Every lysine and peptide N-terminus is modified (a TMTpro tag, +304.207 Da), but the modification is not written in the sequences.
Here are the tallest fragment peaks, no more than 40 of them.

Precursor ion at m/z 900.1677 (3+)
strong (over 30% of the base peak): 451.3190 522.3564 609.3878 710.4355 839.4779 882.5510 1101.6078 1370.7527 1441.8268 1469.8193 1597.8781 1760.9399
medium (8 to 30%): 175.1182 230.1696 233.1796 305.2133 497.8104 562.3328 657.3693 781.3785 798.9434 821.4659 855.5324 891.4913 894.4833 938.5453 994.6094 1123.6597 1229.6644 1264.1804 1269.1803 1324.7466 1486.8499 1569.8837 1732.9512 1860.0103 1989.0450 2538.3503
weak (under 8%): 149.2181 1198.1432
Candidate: GKAEEW[Trp->Kynurenin]GVQYVETSAK [strong]
Mods: oxidation to kynurenine on W6
Theoretical neutral mass: 2697.4795 Da
Intensity explained: 78%
Cleavages seen: 12 of 15
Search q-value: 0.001
Observed mass: 2697.481 Da
Peaks accounted for:
1597.88	b9
1469.82	b8
1760.94	b10
839.48	y5
609.39	y3
451.32	y1
1441.83	a8
710.44	y4
522.36	y2
1370.75	b7
1101.61	y7
938.55	y6
1860.01	b11
1732.95	a10
305.21	whole tag
657.37	b6(2+)
1229.66	y8
894.48	parent-17(3+)
1989.05	b12
562.33	b5(2+)
497.81	b4(2+)
1569.88	a9
821.47	y5-18
994.61	b4
1123.66	b5

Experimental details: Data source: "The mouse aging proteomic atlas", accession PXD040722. This one is from Mus musculus. Sample conditions: strain: C57BL/6J; genotype: wild type; mixed in run: ages 6, 15, 24 and 30 months. Digestion of the proteins employed trypsin. Mass spectrometer: Orbitrap Fusion Lumos.